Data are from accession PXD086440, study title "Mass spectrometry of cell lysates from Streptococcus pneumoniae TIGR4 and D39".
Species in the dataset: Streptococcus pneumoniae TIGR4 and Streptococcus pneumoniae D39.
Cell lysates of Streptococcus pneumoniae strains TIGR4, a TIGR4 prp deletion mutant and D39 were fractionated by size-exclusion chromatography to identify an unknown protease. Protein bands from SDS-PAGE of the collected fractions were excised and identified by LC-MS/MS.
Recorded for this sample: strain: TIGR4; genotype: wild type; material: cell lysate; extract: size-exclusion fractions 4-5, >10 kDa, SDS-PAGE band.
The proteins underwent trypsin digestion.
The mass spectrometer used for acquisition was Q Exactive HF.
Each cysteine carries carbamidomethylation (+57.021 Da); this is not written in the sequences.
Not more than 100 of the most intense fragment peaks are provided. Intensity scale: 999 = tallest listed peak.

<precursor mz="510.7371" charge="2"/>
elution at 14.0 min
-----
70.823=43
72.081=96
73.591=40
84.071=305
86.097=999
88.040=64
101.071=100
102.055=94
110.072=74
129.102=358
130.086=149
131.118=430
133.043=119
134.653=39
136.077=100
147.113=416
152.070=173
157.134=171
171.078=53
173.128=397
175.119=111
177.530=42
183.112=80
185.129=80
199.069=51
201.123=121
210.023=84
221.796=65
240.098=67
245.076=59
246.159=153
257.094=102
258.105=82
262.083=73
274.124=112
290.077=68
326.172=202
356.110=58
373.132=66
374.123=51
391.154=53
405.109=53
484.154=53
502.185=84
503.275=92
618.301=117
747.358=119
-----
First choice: LCEDEQVK
Probability correct: 95%
Modifications: only the fixed ones
Error: +0.3 ppm
From protein: Phosphoenolpyruvate carboxylase (ppc, Q04KL8)
Protein's organism: Streptococcus pneumoniae
Measured neutral mass: 1019.460 Da
Residues the ladder does not order: L1-C2, E5-V7
Peaks accounted for: 86.097 imm(L/I), 147.113 y1, 129.102 y1-H2O, 130.086 y1-NH3, 133.043 imm(C(cam)), 747.358 y6, 618.301 y5, 274.124 b2, 101.071 imm(Q), 72.081 imm(V), 102.055 imm(E), 503.275 y4, 88.040 imm(D), 356.110 internal-EDE-H2O, 405.109 internal-CED, 374.123 internal-EDE